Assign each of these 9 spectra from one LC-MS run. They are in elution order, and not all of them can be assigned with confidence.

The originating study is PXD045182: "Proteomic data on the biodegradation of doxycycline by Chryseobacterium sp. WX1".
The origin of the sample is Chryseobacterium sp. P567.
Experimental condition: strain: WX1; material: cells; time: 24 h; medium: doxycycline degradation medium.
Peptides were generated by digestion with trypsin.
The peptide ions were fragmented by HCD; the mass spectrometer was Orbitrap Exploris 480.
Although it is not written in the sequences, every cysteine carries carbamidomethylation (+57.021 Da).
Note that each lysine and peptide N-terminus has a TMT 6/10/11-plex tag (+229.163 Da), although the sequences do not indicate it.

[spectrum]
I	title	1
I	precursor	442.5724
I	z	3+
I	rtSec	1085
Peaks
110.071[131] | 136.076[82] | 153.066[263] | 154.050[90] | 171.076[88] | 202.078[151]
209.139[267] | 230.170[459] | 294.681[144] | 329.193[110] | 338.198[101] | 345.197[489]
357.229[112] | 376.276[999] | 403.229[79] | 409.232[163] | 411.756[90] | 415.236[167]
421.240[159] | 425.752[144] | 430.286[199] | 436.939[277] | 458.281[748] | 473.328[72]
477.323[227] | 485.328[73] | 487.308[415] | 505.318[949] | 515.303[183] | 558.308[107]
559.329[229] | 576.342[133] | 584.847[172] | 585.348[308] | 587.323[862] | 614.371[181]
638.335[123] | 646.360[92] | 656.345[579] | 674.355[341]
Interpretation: DLESM[+15.9949]EK
Chance of being right: 99%
Not ruled out: -
Elemental formula: C50[13C]8H98N10[15N]2O20S
Matched intensity: 62%
Neutral mass: 1324.695 Da
Order not shown by the fragments: none
Peaks accounted for:
376.276: y1
505.318: y2
345.197: b1
458.281: b2
587.323: b3
674.355: b4
487.308: y2-H2O
656.345: b4-H2O
430.286: a2
559.329: a3
646.360: a4
421.240: parent-CH4SO³⁺
230.170: whole tag

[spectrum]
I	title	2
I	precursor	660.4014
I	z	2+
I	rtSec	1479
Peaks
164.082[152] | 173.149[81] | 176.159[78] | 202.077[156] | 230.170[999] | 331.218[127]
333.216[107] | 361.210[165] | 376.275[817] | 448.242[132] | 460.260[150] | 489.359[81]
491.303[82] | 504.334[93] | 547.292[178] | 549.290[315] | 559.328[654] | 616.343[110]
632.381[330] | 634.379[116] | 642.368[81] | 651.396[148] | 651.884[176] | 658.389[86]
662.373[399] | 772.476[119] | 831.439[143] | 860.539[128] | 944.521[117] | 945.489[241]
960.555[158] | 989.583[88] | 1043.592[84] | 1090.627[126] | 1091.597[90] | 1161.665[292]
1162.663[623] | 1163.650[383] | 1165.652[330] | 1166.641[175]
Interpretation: EINTLGSK
Chance of being right: 45%
Not ruled out: TEVSAAVGK (10%)
Neutral mass: 1318.788 Da
Peaks accounted for, taking the likeliest candidate:
376.275: y1
944.521: b7
331.218: a1
651.396: parent-H2O²⁺
651.884: parent-NH3²⁺
230.170: whole tag

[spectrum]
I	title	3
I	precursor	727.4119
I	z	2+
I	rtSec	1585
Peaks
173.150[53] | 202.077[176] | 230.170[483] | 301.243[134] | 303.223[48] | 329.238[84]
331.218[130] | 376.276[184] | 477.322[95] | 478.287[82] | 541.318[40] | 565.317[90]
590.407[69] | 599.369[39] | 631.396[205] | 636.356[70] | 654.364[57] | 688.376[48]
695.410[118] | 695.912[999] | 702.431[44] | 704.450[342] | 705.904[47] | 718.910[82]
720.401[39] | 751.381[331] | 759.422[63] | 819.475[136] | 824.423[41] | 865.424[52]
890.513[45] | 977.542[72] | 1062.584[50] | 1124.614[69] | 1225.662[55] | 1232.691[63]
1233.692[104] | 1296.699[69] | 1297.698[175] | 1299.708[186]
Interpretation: VM[+15.9949]EFAPGTK
Chance of being right: 99%
Not ruled out: -
Elemental formula: C60[13C]8H110N12[15N]2O18S
Matched intensity: 28%
Neutral mass: 1452.809 Da
Order not shown by the fragments: M2-F4, P6-G7
Peaks accounted for:
376.276: y1
477.322: y2
631.396: y4
702.431: y5
329.238: b1
541.318: b3-CH4SO
759.422: b5-CH4SO
301.243: a1
695.410: parent-CH4SO²⁺
230.170: whole tag

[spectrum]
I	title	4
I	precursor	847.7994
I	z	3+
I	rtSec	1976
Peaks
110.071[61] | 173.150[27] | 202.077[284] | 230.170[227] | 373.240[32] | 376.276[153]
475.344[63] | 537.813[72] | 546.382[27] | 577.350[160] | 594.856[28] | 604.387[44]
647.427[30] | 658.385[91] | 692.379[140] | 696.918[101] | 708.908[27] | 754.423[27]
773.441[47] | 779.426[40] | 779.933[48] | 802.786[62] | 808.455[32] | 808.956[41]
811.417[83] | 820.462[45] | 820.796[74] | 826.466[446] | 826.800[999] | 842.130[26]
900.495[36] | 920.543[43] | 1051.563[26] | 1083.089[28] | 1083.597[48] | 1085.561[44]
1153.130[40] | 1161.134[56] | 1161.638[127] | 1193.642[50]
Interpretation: M[+15.9949]NSTEILDKDCLTAVK
Chance of being right: 90%
Not ruled out: -
Elemental formula: C100[13C]12H192N23[15N]3O35S2
Matched intensity: 56%
Neutral mass: 2540.376 Da
Order not shown by the fragments: N2-L7, K9-D10, C11-L12
Peaks accounted for:
376.276: y1
475.344: y2
546.382: y3
647.427: y4
920.543: y6
696.918: y8²⁺
754.423: y9²⁺
1083.089: y15²⁺
1085.561: b8-CH4SO
826.466: parent-CH4SO³⁺
842.130: parent-NH3³⁺
230.170: whole tag
826.800: parent-CH4SO³⁺ 13C
1083.597: y15²⁺ 13C

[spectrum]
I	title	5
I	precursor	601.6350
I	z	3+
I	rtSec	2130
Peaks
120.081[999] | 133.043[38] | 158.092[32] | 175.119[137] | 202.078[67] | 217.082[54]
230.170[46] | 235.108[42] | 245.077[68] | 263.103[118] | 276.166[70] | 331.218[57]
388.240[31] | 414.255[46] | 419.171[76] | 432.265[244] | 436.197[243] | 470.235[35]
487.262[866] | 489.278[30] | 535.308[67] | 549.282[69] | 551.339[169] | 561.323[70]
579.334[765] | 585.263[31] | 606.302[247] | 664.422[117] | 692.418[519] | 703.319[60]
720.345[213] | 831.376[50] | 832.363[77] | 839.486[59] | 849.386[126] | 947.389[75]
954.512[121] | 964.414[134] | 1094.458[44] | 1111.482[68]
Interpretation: TTFIFDENGICTR
Chance of being right: 99%
Not ruled out: -
Elemental formula: C76[13C]4H124N19[15N]O25S
Matched intensity: 82%
Neutral mass: 1801.883 Da
Order not shown by the fragments: none
Peaks accounted for:
175.119: y1
276.166: y2
436.197: y3
549.282: y4
606.302: y5
720.345: y6
849.386: y7
964.414: y8
1111.482: y9
331.218: b1
432.265: b2
579.334: b3
692.418: b4
839.486: b5
954.512: b6
158.092: y1-NH3
419.171: y3-NH3
703.319: y6-NH3
831.376: y7-H2O
832.363: y7-NH3
947.389: y8-NH3
1094.458: y9-NH3
414.255: b2-H2O
561.323: b3-H2O
551.339: a3
664.422: a4
217.082: internal DE-CO
235.108: internal FD-CO
245.077: internal DE
263.103: internal FD
120.081: immonium F
133.043: immonium C(cam)
230.170: whole tag

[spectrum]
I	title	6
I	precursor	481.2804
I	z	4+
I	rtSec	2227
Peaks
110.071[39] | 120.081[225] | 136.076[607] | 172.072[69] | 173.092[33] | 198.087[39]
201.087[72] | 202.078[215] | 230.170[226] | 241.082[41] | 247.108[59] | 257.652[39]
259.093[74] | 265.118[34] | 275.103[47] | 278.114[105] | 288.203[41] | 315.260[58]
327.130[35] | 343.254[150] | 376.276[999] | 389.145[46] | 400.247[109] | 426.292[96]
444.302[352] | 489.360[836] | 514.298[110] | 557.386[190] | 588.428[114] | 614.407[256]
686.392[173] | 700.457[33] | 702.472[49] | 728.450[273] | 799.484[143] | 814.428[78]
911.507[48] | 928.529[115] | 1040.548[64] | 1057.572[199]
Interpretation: ITLGNAEEYNVLK
Chance of being right: 99%
Not ruled out: -
Elemental formula: C81[13C]8H146N18[15N]2O26
Matched intensity: 80%
Neutral mass: 1921.092 Da
Order not shown by the fragments: none
Peaks accounted for:
376.276: y1
489.360: y2
588.428: y3
702.472: y4
343.254: b1
444.302: b2
557.386: b3
614.407: b4
728.450: b5
799.484: b6
928.529: b7
1057.572: b8
426.292: b2-H2O
911.507: b7-NH3
1040.548: b8-NH3
315.260: a1
700.457: a5
172.072: internal GN
173.092: internal AE-CO
201.087: internal AE
241.082: internal EE-H2O
259.093: internal EE
278.114: internal YN
136.076: immonium Y
230.170: whole tag

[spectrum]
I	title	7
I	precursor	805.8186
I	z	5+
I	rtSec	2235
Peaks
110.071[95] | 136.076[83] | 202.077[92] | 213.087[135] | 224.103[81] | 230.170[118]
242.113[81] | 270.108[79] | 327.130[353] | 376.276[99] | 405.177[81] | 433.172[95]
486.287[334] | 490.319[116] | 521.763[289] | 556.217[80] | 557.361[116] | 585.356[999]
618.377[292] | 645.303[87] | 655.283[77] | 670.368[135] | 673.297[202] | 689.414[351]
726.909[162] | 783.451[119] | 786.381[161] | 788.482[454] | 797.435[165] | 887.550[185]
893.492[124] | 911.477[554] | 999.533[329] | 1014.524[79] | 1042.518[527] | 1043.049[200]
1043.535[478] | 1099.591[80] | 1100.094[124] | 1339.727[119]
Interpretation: QQVPDNMPSGMGSGVIISPDGYIISNNHVVAGANK
Chance of being right: 99%
Not ruled out: -
Elemental formula: C168[13C]8H284N46[15N]2O55S2
Matched intensity: 81%
Neutral mass: 4024.057 Da
Order not shown by the fragments: Q1-Q2, P4-D5, P8-I16, P19-D20, G21-Y22, S25-H28, G32-A33
Peaks accounted for:
376.276: y1
490.319: y2
618.377: y4
689.414: y5
788.482: y6
887.550: y7
1339.727: y11
670.368: y11²⁺
726.909: y12²⁺
783.451: y13²⁺
893.492: y15²⁺
999.533: y17²⁺
1043.049: y18²⁺
1099.591: y19²⁺
486.287: b2
585.356: b3
797.435: b5
911.477: b6
1042.518: b7
557.361: a3
1014.524: a7
213.087: internal PD
224.103: internal PSG-H2O
242.113: internal PSG
270.108: internal PDG
327.130: internal PDN
433.172: internal PDGY
110.071: immonium H
136.076: immonium Y
230.170: whole tag
1100.094: y19²⁺ 13C

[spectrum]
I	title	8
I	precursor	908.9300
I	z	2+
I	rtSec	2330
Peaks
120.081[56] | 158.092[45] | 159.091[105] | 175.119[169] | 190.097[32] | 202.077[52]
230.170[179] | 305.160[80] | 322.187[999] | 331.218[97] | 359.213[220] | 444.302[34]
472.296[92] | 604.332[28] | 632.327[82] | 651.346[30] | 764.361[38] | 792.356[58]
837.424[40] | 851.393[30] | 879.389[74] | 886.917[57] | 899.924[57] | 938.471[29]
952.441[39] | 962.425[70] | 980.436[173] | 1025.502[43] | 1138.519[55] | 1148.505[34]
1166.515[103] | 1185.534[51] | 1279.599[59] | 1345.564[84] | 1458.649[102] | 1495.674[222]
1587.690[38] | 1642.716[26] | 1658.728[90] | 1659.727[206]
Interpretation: ELCCSTWLTDFR
Chance of being right: 99%
Not ruled out: -
Elemental formula: C76[13C]4H122N19[15N]O24S2
Matched intensity: 88%
Neutral mass: 1815.845 Da
Order not shown by the fragments: T9-D10
Peaks accounted for:
175.119: y1
322.187: y2
651.346: y5
837.424: y6
938.471: y7
1025.502: y8
1185.534: y9
1345.564: y10
1458.649: y11
359.213: b1
472.296: b2
632.327: b3
792.356: b4
879.389: b5
980.436: b6
1166.515: b7
1279.599: b8
1495.674: b10
158.092: y1-NH3
305.160: y2-NH3
962.425: b6-H2O
1148.505: b7-H2O
331.218: a1
444.302: a2
604.332: a3
764.361: a4
851.393: a5
952.441: a6
1138.519: a7
899.924: parent-H2O²⁺
120.081: immonium F
159.091: immonium W
230.170: whole tag

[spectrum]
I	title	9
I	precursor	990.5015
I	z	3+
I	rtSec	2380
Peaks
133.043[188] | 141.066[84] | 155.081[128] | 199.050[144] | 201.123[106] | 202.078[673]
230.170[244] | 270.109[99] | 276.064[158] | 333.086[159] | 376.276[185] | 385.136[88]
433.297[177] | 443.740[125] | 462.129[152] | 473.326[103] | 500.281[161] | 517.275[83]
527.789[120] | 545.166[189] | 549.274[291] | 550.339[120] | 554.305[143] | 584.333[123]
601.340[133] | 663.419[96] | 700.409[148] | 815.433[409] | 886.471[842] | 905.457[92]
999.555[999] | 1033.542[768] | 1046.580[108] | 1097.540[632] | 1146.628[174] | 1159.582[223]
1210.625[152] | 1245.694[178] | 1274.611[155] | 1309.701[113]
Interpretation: EIEVDAICDGETVVIPGIM[+15.9949]EHIER
Chance of being right: 90%
Not ruled out: -
Elemental formula: C124[13C]4H210N31[15N]O44S2
Matched intensity: 71%
Neutral mass: 2968.483 Da
Order not shown by the fragments: E1-E3, G10-V13, P16-E20, H21-R24
Peaks accounted for:
554.305: y4
1097.540: y9
549.274: y9²⁺
1210.625: y10
1309.701: y11
601.340: b3
700.409: b4
815.433: b5
886.471: b6
999.555: b7
1159.582: b8
1274.611: b9
1033.542: y9-CH4SO
517.275: y9-CH4SO²⁺
1146.628: y10-CH4SO
1245.694: y11-CH4SO
155.081: internal PG
201.123: internal TV
276.064: internal CD
333.086: internal CDG
462.129: internal CDGE
133.043: immonium C(cam)
230.170: whole tag